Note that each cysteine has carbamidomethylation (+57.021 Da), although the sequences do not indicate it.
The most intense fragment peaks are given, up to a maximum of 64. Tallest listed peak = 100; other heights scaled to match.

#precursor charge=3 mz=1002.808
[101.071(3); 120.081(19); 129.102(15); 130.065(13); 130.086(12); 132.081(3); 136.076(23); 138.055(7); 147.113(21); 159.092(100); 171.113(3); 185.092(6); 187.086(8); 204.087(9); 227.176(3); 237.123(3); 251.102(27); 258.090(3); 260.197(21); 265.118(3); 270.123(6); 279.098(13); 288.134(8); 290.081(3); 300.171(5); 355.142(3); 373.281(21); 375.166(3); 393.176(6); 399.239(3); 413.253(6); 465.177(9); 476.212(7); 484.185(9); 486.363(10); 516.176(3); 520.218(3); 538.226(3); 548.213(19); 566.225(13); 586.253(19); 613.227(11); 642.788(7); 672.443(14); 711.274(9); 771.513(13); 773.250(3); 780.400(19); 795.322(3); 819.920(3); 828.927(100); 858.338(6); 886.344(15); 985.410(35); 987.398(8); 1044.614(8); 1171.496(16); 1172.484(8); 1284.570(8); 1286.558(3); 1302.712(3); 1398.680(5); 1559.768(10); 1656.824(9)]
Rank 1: DYWTYQGSFTTPPCEECIVWLLLK
ID confidence: firm
Monoisotopic mass: 3005.3980 Da
Share of listed intensity explained: 72%
Bonds covered: 12 of 23
Organism: Homo sapiens
Measured neutral mass: 3005.402 Da
Stretches of unproven order: D1-Y2, Y5-T11, P13-C14, E15-I18
What each peak is:
101.071	immonium Q
120.081	immonium F
129.102	y1-H2O
130.086	y1-NH3
136.076	immonium Y
147.113	y1
159.092	immonium W
227.176	int. LL
237.123	int. TY-CO
251.102	a2
258.090	int. PC
260.197	y2
265.118	int. TY
270.123	int. WT-H2O
279.098	b2
288.134	int. WT
290.081	int. CE
300.171	int. WL
355.142	int. PPC
373.281	y3
375.166	int. TYQ-H2O
393.176	int. TYQ
399.239	int. IVW
413.253	int. WLL
465.177	b3
484.185	int. PPCE
486.363	y4
516.176	int. PCEE
538.226	a4
548.213	b4-H2O
566.225	b4
613.227	int. PPCEE
672.443	y5
711.274	b5-H2O
771.513	y6
780.400	y12++
819.920	y13-H2O++
828.927	y13++
1302.712	y10

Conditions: The sample was sourced from Homo sapiens. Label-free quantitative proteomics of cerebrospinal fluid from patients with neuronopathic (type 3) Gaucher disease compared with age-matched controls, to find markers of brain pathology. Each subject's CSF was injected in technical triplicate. The fragmentation method was HCD.